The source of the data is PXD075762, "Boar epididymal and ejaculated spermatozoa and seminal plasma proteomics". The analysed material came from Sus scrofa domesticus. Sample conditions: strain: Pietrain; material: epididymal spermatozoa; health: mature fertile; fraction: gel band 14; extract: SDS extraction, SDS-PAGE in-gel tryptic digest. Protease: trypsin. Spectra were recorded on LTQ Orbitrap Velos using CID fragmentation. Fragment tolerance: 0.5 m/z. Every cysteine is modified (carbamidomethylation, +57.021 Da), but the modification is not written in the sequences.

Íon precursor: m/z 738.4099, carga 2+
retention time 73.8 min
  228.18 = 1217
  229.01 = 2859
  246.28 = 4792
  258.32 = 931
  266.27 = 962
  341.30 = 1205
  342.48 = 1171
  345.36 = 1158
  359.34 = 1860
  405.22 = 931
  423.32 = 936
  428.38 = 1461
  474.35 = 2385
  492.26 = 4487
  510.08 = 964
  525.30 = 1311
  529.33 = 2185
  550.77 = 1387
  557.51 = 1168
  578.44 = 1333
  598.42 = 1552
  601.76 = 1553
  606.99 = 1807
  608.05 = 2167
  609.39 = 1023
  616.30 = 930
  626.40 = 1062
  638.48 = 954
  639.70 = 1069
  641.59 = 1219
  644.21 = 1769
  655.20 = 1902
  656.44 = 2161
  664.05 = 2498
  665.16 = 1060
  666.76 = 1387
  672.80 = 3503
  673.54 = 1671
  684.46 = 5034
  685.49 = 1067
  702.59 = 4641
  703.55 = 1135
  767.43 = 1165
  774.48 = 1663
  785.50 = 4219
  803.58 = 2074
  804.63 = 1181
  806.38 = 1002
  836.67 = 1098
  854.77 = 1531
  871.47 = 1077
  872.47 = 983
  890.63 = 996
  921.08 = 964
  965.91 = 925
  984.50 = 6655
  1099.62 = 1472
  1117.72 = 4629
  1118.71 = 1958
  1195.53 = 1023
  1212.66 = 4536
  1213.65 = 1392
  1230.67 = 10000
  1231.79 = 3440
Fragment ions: 246.28 [y2]; 359.34 [y3]; 673.54 [y6]; 774.48 [y7]; 984.50 [y9]; 258.32 [b2]; 405.22 [b3]; 492.26 [b4]; 702.59 [b6]; 803.58 [b7]; 890.63 [b8]; 1117.72 [b10]; 1230.67 [b11]; 228.18 [y2-H2O]; 341.30 [y3-H2O]; 656.44 [y6-NH3]; 474.35 [b4-H2O]; 684.46 [b6-H2O]; 785.50 [b7-H2O]; 1099.62 [b10-H2O]; 1212.66 [b11-H2O]; 703.55 [b6 M+1]; 804.63 [b7 M+1]; 1118.71 [b10 M+1]; 1213.65 [b11-H2O M+1]; 1231.79 [b11 M+1]
Possible identities:
#1 EKFSPLTSNLINL (prob. 0.99)
Modified residues: none
Molecular formula: C67H110N16O21
Monoisotopic mass: 1474.8031 Da
Error: +1.4 ppm
Peptide ends: one end was not made by the enzyme
Stretches of unproven order: E1-K2, P5-L6, N9-L10, N12-L13